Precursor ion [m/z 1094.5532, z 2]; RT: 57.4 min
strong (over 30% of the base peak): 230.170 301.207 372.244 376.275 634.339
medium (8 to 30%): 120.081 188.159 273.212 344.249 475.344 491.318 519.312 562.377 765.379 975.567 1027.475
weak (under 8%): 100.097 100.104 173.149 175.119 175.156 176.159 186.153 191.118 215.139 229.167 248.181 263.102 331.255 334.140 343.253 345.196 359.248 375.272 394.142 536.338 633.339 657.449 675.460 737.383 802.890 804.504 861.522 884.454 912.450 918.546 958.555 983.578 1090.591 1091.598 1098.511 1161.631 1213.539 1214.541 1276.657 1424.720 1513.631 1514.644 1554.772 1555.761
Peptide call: unidentified
Observed mass: 2187.092 Da

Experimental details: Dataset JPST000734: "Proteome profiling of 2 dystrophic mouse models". The biological material was derived from Mus musculus. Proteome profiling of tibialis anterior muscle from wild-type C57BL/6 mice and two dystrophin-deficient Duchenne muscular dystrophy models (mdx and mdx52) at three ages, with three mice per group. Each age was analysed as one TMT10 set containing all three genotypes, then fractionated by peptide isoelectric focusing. Sample details: strain: C57BL/6 background; material: tibialis anterior muscle; health: mixed: healthy and Duchenne muscular dystrophy models; time: 16 weeks of age; multiplexed genotypes: wild type, mdx, mdx52 (3 mice each); fraction: IEF fraction 13. For digestion, trypsin was used. MS/MS on Q Exactive, fragmentation by HCD.